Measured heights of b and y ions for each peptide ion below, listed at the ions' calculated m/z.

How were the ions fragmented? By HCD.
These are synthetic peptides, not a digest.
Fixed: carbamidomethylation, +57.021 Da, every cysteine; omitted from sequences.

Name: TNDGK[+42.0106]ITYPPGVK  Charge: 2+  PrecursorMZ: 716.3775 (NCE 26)
147.113:60 [y1]
216.098:140 [b2]
331.125:110 [b3]
388.146:50 [b4]
400.255:120 [y4]
497.308:999 [y5]
558.252:200 [b5]
660.372:240 [y6]
665.854:20 [y12^2+]
671.336:110 [b6]
761.419:679 [y7]
772.384:50 [b7]
874.503:739 [y8]
935.447:80 [b8]
1044.609:100 [y9]
1101.630:200 [y10]
1216.657:260 [y11]
1285.642:20 [b12]

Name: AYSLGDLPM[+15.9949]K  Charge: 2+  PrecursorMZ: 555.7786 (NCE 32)
147.113:120 [y1]
235.108:599 [b2]
294.148:60 [y2]
322.140:370 [b3]
391.201:999 [y3]
395.212:30 [y7^2+]
435.224:10 [b4]
438.728:10 [y8^2+]
504.285:380 [y4]
520.260:20 [y9^2+]
619.312:100 [y5]
676.333:859 [y6]
789.417:270 [y7]
876.450:799 [y8]
1039.513:10 [y9]

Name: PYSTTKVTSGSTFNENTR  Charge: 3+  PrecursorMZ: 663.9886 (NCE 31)
175.119:154 [y1]
261.123:589 [b2]
276.167:77 [y2]
348.155:179 [b3]
389.211:51 [b7^2+]
390.210:282 [y3]
390.685:51 [y6^2+]
439.735:51 [b8^2+]
441.209:51 [y7^2+]
449.203:51 [b4]
519.252:359 [y4]
550.251:77 [b5]
555.277:51 [b11^2+]
633.295:999 [y5]
678.346:102 [b6]
720.857:179 [y13^2+]
771.381:154 [y14^2+]
777.414:77 [b7]
780.363:692 [y6]
821.905:77 [y15^2+]
865.421:768 [y16^2+]
878.462:77 [b8]
881.411:333 [y7]
908.423:77 [b17^2+]
946.953:435 [y17^2+]
968.443:333 [y8]
1025.465:512 [y9]
1109.547:51 [b11]
1112.497:563 [y10]
1210.595:77 [b12]
1213.544:819 [y11]
1312.613:384 [y12]
1440.708:51 [y13]

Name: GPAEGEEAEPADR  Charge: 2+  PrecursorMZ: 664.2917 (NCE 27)
155.081:370 [b2]
175.119:140 [y1]
226.119:470 [b3]
290.146:30 [y2]
355.161:509 [b4]
361.183:30 [y3]
412.183:80 [b5]
458.236:999 [y4]
541.225:140 [b6]
551.736:40 [y10^2+]
587.278:350 [y5]
635.781:210 [y12^2+]
658.315:549 [y6]
670.268:160 [b7]
741.305:120 [b8]
787.358:490 [y7]
870.348:260 [b9]
916.401:230 [y8]
973.422:949 [y9]
1102.465:350 [y10]
1153.464:30 [b12]
1173.502:220 [y11]

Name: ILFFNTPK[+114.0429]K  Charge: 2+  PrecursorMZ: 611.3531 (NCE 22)
147.113:80 [y1]
227.175:699 [b2]
374.244:270 [b3]
389.251:10 [y2]
424.735:10 [y6^2+]
486.303:290 [y3]
498.269:799 [y7^2+]
521.312:70 [b4]
554.811:220 [y8^2+]
587.351:190 [y4]
635.355:50 [b5]
701.394:370 [y5]
736.403:60 [b6]
848.462:500 [y6]
995.531:999 [y7]
1075.594:70 [b8]
1108.615:80 [y8]